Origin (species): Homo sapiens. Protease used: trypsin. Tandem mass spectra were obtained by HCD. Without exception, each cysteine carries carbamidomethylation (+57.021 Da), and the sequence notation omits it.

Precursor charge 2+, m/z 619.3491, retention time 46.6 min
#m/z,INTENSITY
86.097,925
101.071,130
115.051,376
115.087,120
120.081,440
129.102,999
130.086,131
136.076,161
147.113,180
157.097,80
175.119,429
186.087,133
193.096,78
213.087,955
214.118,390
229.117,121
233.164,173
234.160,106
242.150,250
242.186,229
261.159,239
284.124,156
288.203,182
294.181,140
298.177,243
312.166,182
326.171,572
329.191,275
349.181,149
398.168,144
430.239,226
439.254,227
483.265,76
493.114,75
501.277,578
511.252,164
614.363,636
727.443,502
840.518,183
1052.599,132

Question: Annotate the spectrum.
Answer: 86.10 (Imm-L/I); 115.05 (b1); 175.12 (y1); 186.09 (b2); 213.09 (int PD); 229.12 (int DI); 284.12 (int APD); 312.17 (y3-NH3); 326.17 (int PDI); 329.19 (y3); 398.17 (b4); 430.24 (y4); 439.25 (int PDIL); 483.27 (y5-H2O); 501.28 (y5); 511.25 (b5); 614.36 (y6); 727.44 (y7); 840.52 (y8); 1052.60 (y10)

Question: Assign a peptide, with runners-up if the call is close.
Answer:
  (+43.01)-AAPDILIATPGR (99%)

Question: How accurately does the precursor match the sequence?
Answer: A theoretical m/z of 619.3486 puts the error at +0.8 ppm.

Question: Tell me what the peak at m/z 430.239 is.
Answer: m/z 430.239, ion y4, the last 4 residues (TPGR), charge 1+.

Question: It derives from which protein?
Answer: Probable ATP-dependent RNA helicase DDX27 (DDX27, Q96GQ7), residues 307 to 318.

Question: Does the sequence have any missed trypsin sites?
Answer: Count: 0.